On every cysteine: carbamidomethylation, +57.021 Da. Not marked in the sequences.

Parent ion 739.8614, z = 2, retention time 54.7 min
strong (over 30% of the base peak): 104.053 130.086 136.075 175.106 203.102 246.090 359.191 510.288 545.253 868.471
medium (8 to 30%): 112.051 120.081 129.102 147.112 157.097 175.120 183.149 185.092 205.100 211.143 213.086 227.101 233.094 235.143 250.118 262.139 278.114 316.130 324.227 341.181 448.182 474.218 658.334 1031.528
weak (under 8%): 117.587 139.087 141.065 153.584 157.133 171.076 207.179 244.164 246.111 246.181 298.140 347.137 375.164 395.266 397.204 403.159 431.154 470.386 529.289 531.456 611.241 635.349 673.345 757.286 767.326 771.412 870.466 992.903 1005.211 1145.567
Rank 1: TTMNYPIIADPDK - 99%
Modified residues: none | Precursor mass error: -2.7 ppm | Intensity explained: 78% | Bond coverage: 11 of 12 | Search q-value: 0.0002 | Species: Nitrospira moscoviensis | Neutral mass: 1477.708 Da | Order taken from the database: none
Interpreted peaks: 104.05 -> imm(M) | 129.10 -> y1-18 | 130.09 -> y1-17 | 136.08 -> imm(Y) | 147.11 -> y1 | 175.11 -> a2 | 183.15 -> PI-28 internal | 185.09 -> b2-18 | 203.10 -> b2 | 205.10 -> TM-28 internal | 211.14 -> PI internal | 213.09 -> DP internal | 233.09 -> TM internal | 246.09 -> MN internal | 250.12 -> NY-28 internal | 262.14 -> y2 | 278.11 -> NY internal | 316.13 -> b3-18 | 324.23 -> PII internal | 341.18 -> y3-18 | 347.14 -> TMN internal | 359.19 -> y3 | 375.16 -> NYP internal | 395.27 -> PIIA internal | 397.20 -> IADP internal | 431.15 -> b4-17 | 448.18 -> b4 | 474.22 -> y4 | 510.29 -> PIIAD internal | 545.25 -> y5 | 611.24 -> b5 | 658.33 -> y6 | 771.41 -> y7 | 868.47 -> y8 | 1031.53 -> y9 | 1145.57 -> y10

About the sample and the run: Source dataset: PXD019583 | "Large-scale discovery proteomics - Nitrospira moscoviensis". Species of origin: Nitrospira moscoviensis. Recorded for this sample: run type: fraction series; strain: M-1; genome: NZ_CP011801.1; material: cells; medium: NOB mineral salts medium with nitrite; setting: membrane bioreactor, steady state; extract: soluble protein fraction, high pH reversed-phase fractionated; fraction: high pH fraction 3. The proteins had been digested by trypsin. Which instrument? Q Exactive.